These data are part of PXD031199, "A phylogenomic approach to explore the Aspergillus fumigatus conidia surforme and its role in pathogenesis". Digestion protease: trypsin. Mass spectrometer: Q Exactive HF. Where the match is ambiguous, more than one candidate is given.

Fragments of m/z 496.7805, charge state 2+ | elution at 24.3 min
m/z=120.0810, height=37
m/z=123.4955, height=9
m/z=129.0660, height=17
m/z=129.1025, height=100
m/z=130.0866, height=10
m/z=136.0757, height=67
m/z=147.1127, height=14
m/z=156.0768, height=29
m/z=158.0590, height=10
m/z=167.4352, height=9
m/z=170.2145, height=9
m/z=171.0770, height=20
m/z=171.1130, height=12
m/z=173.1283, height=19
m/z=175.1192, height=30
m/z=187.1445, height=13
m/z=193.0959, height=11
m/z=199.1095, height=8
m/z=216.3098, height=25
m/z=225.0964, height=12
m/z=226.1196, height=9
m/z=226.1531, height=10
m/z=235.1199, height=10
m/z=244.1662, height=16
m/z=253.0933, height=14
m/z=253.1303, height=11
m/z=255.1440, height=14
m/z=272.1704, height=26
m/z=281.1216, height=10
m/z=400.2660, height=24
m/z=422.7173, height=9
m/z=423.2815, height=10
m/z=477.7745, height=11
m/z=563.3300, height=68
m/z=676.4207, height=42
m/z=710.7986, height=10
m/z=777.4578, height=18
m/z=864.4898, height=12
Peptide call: GASTLYKPR
Confidence: very strong
Not ruled out: none in contention
Formula: C44H73N13O13
Share of listed intensity explained: 42%
Backbone bonds with an ion: 7 of 8
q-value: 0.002
Precursor neutral mass: 991.546 Da
Termini: one end was not made by the enzyme
Identified fragments:
  129.0660 b2
  136.0757 immonium Y
  175.1192 y1
  226.1531 int. KP
  255.1440 y2-NH3
  272.1704 y2
  400.2660 y3
  563.3300 y4
  676.4207 y5
  777.4578 y6
  864.4898 y7